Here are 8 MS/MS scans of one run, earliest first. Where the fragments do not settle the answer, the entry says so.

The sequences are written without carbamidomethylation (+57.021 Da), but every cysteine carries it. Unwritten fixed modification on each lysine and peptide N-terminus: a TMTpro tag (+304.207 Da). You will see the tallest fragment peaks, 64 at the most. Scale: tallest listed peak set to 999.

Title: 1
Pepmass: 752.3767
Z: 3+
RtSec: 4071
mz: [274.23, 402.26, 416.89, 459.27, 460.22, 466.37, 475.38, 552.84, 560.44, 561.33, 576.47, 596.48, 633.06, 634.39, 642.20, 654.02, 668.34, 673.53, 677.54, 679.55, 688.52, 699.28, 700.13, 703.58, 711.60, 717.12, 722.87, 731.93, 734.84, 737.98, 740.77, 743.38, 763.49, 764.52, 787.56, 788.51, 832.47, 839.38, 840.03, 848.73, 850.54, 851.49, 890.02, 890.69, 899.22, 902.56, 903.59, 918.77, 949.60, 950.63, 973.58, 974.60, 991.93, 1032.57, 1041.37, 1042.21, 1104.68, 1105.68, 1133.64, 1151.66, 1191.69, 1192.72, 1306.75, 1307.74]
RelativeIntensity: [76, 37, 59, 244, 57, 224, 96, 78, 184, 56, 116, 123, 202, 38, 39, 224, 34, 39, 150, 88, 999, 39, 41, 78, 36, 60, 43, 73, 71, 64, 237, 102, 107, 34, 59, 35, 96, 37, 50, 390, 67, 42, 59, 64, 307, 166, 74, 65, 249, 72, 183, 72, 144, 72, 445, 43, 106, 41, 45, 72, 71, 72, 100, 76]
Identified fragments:
* 274.23 = y2 +VR
* 402.26 = y3 +Q
* 459.27 = y4 +G
* 560.44 = y5 +T
* 673.53 = y6 +L
* 787.56 = y7 +N
* 902.56 = y8 +D
* 973.58 = y9 +A
* 1104.68 = y10 +M
* 552.84 = y10++
* 1191.69 = y11 +S
* 596.48 = y11++
* 1306.75 = y12 +N[Deamidated]
* 654.02 = y12++
* 703.58 = y13++ +V
* 634.39 = b3 +DLT
* 763.49 = b4 +E
* 850.54 = b5 +S
* 949.60 = b6 +V
* 475.38 = b6++
* 1151.66 = b8 +N[Deamidated]S
* 576.47 = b8++
* 677.54 = b10++ +MA
* 734.84 = b11++ +D
* 848.73 = b13++ +NL
* 899.22 = b14++ +T
* 991.93 = b16++ +GQ
* 1041.37 = b17++ +V
* 832.47 = b5-H2O
* 1133.64 = b8-H2O
* 633.06 = b9-H2O++
* 890.02 = b14-H2O++
* 460.22 = y4 isotope
* 561.33 = y5 isotope
* 764.52 = b4 isotope
* 788.51 = y7 isotope
* 851.49 = b5 isotope
* 903.59 = y8 isotope
* 950.63 = b6 isotope
* 974.60 = y9 isotope
* 1105.68 = y10 isotope
* 1307.74 = y12 isotope
Rank 1: DLTESVN[Deamidated]SMADNLTGQVR
Est. probability: 95%
Modifications: deamidation on N7
Error: +0.5 ppm
Matched intensity: 66%

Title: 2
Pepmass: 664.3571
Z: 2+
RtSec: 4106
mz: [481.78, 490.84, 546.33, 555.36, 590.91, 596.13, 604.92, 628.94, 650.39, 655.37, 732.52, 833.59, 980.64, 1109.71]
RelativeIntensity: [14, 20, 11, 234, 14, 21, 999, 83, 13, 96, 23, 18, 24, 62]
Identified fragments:
* 732.52 = b5
* 833.59 = b6 +T
* 980.64 = b7 +F
* 1109.71 = b8 +E
* 655.37 = precursor-H2O++
Rank 1: AVAGETFEVT
Est. probability: 90%
Modifications: only the fixed ones
Error: +0.3 ppm
Matched intensity: 14%

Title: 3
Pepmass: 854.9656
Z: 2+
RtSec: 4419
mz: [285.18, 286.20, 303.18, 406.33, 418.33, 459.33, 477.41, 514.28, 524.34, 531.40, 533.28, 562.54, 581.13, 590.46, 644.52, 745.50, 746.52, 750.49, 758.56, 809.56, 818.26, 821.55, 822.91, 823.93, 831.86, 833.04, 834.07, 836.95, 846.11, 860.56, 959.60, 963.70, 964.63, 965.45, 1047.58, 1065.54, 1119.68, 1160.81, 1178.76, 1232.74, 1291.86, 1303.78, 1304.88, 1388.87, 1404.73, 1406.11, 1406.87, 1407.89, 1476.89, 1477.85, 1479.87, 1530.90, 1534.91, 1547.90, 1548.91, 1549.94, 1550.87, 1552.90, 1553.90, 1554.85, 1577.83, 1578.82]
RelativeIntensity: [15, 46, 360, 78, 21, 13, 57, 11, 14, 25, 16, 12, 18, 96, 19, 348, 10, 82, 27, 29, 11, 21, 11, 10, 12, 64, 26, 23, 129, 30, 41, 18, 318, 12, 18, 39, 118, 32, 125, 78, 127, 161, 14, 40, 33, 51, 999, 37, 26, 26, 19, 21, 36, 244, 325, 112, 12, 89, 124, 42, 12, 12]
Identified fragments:
* 303.18 = y2 +QR
* 418.33 = y3 +N[Deamidated]
* 531.40 = y4 +I
* 644.52 = y5 +I
* 745.50 = y6 +T
* 860.56 = y7 +D
* 959.60 = y8 +V
* 1119.68 = y9 +C
* 1232.74 = y10 +L
* 1303.78 = y11 +A
* 406.33 = b1 +T
* 477.41 = b2 +A
* 590.46 = b3 +L
* 750.49 = b4 +C
* 964.63 = b6 +VD
* 1065.54 = b7 +T
* 1178.76 = b8 +I
* 1291.86 = b9 +I
* 1406.87 = b10 +N[Deamidated]
* 1534.91 = b11 +Q
* 286.20 = y2-NH3
* 1160.81 = b8-H2O
* 1388.87 = b10-H2O
* 821.55 = a5
* 846.11 = precursor-H2O++
* 746.52 = y6 isotope
* 965.45 = b6 isotope
* 1304.88 = y11 isotope
* 1407.89 = b10 isotope
Rank 1: TALCVDTIIN[Deamidated]QR
Est. probability: 99%
Modifications: deamidation on N10
Error: +1.0 ppm
Matched intensity: 70%

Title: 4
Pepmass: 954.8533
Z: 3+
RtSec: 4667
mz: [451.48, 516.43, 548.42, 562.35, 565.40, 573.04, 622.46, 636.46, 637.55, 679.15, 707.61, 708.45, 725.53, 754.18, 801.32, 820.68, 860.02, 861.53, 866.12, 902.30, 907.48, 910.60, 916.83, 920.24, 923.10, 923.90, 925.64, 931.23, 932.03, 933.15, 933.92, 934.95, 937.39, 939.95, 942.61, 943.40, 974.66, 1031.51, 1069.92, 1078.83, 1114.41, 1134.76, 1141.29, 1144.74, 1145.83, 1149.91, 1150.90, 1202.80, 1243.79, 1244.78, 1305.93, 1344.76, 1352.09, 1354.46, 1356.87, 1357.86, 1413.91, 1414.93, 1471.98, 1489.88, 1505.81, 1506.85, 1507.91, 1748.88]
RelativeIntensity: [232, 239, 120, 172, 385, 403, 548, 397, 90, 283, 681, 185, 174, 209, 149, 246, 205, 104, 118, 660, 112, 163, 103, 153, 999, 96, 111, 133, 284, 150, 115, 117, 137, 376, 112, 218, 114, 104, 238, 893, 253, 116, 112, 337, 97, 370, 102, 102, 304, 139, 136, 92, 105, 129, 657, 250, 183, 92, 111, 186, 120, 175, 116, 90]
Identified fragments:
* 451.48 = y1 +K
* 565.40 = y2 +N
* 636.46 = y3 +A
* 820.68 = y5 +IA
* 1134.76 = y8 +GEQ
* 1305.93 = y10 +GN
* 725.53 = y12++ +GS
* 1506.85 = y13 +G
* 754.18 = y13++
* 860.02 = y15++ +VI
* 916.83 = y16++ +I
* 562.35 = b3 +AAD
* 861.53 = b6 +PDS
* 974.66 = b7 +L
* 1031.51 = b8 +G
* 1144.74 = b9 +I
* 573.04 = b9++
* 1243.79 = b10 +V
* 622.46 = b10++
* 1356.87 = b11 +I
* 679.15 = b11++
* 1413.91 = b12 +G
* 1078.83 = b20++
* 1114.41 = b21++ +A
* 1149.91 = b22++ +A
* 548.42 = y2-NH3
* 1489.88 = y13-NH3
* 707.61 = y4 or b12++
* 637.55 = y3 isotope
* 1145.83 = b9 isotope
* 1244.78 = b10 isotope
* 1357.86 = b11 isotope
* 1414.93 = b12 isotope
* 1507.91 = y13 isotope
Rank 1: AADPDSLGIVIGGSGNGEQIAANK
Est. probability: 99%
Modifications: only the fixed ones
Error: +0.0 ppm
Matched intensity: 60%

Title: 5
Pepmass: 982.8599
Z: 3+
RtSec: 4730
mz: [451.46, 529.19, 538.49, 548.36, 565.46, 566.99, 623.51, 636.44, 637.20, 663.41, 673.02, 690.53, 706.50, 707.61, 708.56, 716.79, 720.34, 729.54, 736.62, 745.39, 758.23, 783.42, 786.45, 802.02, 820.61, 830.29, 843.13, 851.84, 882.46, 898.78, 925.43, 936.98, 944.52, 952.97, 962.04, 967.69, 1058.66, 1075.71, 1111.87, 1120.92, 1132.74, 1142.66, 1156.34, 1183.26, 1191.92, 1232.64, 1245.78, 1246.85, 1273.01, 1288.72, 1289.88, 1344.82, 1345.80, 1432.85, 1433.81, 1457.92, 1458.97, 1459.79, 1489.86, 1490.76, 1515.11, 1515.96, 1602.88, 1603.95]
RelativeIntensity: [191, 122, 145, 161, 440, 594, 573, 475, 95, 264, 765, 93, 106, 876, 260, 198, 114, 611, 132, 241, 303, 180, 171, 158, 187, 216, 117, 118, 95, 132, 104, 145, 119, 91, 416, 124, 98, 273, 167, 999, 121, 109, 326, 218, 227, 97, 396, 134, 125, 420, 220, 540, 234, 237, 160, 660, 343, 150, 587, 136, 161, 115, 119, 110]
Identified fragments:
* 451.46 = y1 +K
* 565.46 = y2 +N
* 636.44 = y3 +A
* 707.61 = y4 +A
* 820.61 = y5 +I
* 1288.72 = y10
* 1432.85 = y12 +GS
* 1489.86 = y13 +G
* 745.39 = y13++
* 1602.88 = y14 +I
* 802.02 = y14++
* 851.84 = y15++ +V
* 936.98 = y17++ +GI
* 1142.66 = y21++
* 548.36 = b3 +TAA
* 663.41 = b4 +D
* 1075.71 = b8
* 538.49 = b8++
* 1132.74 = b9 +G
* 566.99 = b9++
* 1245.78 = b10 +I
* 623.51 = b10++
* 1344.82 = b11 +V
* 673.02 = b11++
* 1457.92 = b12 +I
* 729.54 = b12++
* 758.23 = b13++ +G
* 786.45 = b14++ +G
* 830.29 = b15++ +S
* 1120.92 = b21++
* 1156.34 = b22++ +A
* 1191.92 = b23++ +A
* 690.53 = y4-NH3
* 736.62 = y13-H2O++
* 944.52 = b7-H2O
* 1111.87 = b21-H2O++
* 708.56 = y4 isotope
* 1246.85 = b10 isotope
* 1289.88 = y10 isotope
* 1345.80 = b11 isotope
* 1433.81 = y12 isotope
* 1458.97 = b12 isotope
* 1490.76 = y13 isotope
* 1603.95 = y14 isotope
Rank 1: TAADPDSLGIVIGGSGN[Ammonia-loss]GEQIAANK
Est. probability: 60%
Could also be: TAADPDSLGIVIGGSGNGEQ[Ammonia-loss]IAANK - 10%

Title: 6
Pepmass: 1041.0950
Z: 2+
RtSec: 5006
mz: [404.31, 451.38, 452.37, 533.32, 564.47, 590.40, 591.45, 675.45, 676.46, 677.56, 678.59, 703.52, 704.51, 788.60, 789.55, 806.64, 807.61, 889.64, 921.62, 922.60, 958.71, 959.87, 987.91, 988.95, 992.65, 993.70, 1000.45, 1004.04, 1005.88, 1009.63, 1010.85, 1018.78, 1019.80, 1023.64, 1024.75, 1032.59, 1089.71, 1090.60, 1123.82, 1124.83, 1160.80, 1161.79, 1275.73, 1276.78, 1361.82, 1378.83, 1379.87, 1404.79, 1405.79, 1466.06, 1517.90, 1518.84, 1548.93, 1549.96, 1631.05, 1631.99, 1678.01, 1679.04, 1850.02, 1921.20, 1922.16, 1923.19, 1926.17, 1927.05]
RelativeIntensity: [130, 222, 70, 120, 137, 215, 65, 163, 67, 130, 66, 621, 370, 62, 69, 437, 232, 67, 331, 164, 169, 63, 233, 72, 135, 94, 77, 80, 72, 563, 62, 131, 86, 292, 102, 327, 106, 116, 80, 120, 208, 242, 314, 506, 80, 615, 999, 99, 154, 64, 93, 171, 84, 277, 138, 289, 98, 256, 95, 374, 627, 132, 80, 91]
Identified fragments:
* 451.38 = y1 +K
* 564.47 = y2 +L
* 677.56 = y3 +L
* 806.64 = y4 +E
* 921.62 = y5 +N[Deamidated]
* 992.65 = y6 +A
* 1123.82 = y7 +M
* 1378.83 = y10 +PSA
* 1548.93 = y12 +GL
* 1678.01 = y13 +E
* 404.31 = b1 +V
* 533.32 = b2 +E
* 590.40 = b3 +G
* 703.52 = b4 +L
* 958.71 = b7 +PSA
* 1089.71 = b8 +M
* 1160.80 = b9 +A
* 1275.73 = b10 +N[Deamidated]
* 1404.79 = b11 +E
* 1517.90 = b12 +L
* 1631.05 = b13 +L
* 788.60 = y4-H2O
* 789.55 = y4-NH3
* 1361.82 = y10-NH3
* 675.45 = a4
* 452.37 = y1 isotope
* 591.45 = b3 isotope
* 678.59 = y3 isotope
* 704.51 = b4 isotope
* 807.61 = y4 isotope
* 922.60 = y5 isotope
* 959.87 = b7 isotope
* 993.70 = y6 isotope
Rank 1: VEGLPSAMAN[Deamidated]ELLK
Est. probability: 99%
Modifications: deamidation on N10
Error: +0.9 ppm
Matched intensity: 47%

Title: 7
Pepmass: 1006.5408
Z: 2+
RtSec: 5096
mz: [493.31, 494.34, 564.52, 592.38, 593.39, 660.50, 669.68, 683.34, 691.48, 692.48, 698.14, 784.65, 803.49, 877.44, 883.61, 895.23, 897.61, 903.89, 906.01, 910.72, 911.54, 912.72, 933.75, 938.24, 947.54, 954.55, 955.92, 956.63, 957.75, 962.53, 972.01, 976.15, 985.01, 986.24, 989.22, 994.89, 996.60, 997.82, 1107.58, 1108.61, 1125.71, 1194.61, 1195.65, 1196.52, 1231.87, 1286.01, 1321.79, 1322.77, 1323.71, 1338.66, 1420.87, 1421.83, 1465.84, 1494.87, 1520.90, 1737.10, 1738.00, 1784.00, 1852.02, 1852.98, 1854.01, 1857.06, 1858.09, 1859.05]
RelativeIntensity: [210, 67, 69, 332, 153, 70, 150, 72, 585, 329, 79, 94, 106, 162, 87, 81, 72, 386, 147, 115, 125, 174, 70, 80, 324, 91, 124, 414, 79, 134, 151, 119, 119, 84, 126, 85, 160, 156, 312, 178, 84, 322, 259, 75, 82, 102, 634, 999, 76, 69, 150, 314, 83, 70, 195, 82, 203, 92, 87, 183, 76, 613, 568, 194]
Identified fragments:
* 683.34 = y5
* 883.61 = y7 +TV
* 996.60 = y8 +I
* 1125.71 = y9 +E
* 1321.79 = y11 +PV
* 1420.87 = y12 +V
* 493.31 = b2 +GM
* 592.38 = b3 +V
* 691.48 = b4 +V
* 1737.10 = b13
* 564.52 = a3
* 494.34 = b2 isotope
* 593.39 = b3 isotope
* 692.48 = b4 isotope
Rank 1: GMVVPVEITVYEDRT
Est. probability: 99%
Modifications: only the fixed ones
Error: +2.5 ppm
Matched intensity: 25%

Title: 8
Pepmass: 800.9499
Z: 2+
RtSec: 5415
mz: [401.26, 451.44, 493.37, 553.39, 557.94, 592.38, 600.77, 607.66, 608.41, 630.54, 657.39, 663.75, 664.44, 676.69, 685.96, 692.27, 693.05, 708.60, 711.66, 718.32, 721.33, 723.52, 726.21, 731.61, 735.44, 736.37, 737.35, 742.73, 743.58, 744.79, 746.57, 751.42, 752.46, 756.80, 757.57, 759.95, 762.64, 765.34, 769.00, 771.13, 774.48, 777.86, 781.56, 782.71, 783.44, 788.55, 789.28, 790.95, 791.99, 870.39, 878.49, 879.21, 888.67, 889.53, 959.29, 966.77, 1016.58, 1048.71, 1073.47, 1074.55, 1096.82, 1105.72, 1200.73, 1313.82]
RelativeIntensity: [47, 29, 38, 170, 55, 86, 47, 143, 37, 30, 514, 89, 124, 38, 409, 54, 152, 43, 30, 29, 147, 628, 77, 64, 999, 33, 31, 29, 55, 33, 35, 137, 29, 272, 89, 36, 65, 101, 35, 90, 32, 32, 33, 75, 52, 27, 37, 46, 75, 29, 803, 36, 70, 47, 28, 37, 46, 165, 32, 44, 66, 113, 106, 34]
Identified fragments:
* 401.26 = y4
* 723.52 = y7 +PPQ
* 1048.71 = y10 +PDL
* 553.39 = b2 +TM[Oxidation]
* 765.34 = b4 +PD
* 878.49 = b5 +L
* 1200.73 = b8 +PPQ
* 1313.82 = b9 +I
* 608.41 = y6-H2O
* 791.99 = precursor-H2O++
Rank 1: TM[Oxidation]PDLPPQIGVL
Est. probability: 75%

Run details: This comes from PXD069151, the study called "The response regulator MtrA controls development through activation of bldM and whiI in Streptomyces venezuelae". Sampled organism(s): Streptomyces venezuelae. Conditions of this sample: strain: NRRL B-65442; material: mycelium from agar colonies; time: 5 days; mixed channels: wild type and mtrA deletion, each on MYM agar and R2YE agar; genome: NZ_CP018074.1. The enzyme used for digestion was trypsin. Run on Orbitrap Eclipse, fragmented with CID. MS2 resolution: low (0.5 m/z tolerance).